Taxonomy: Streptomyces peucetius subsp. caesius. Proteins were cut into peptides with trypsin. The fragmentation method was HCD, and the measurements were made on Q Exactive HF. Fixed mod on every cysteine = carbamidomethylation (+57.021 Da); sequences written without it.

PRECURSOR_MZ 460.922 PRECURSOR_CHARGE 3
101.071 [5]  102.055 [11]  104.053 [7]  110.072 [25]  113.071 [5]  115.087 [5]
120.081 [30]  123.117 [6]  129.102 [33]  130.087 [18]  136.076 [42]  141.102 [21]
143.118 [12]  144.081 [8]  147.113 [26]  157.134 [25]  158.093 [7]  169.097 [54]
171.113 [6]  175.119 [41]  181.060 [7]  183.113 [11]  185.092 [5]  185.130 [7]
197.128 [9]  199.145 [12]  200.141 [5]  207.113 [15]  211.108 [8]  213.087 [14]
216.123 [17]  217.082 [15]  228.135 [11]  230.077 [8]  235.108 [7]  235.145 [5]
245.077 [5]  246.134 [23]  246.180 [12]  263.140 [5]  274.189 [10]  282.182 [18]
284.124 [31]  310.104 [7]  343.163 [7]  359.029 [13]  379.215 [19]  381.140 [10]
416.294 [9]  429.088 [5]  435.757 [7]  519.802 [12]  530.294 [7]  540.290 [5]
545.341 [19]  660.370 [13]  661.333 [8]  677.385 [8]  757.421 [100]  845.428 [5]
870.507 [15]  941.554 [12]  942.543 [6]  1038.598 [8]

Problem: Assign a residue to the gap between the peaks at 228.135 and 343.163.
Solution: gap=115.028; residue=aspartate (D); residue mass=115.027

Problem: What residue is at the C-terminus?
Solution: Arginine, written R.

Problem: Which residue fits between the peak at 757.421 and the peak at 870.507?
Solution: The residue matching the gap of 113.086 is leucine or isoleucine (L/I), residue mass 113.084.

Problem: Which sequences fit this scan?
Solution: INDPALPDELKR (prob. 0.99)

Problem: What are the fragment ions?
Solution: 757.42 [y6+], 175.12 [y1+], 284.12 [int DPA], 545.34 [y4+], 379.22 [y6++], 282.18 [int PAL], 870.51 [y7+], 660.37 [y5+], 519.80 [y9++], 102.06 [immonium E], 228.14 [b2+], 211.11 [b2-NH3+], 1038.60 [y9+], 343.16 [b3+], 158.09 [y1-NH3+], 435.76 [y7++], 200.14 [a2+]

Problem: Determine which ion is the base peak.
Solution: Peak at m/z 757.421, assigned y6+: the last 6 residues (PDELKR), charge 1+.

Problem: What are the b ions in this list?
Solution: b2 and b3.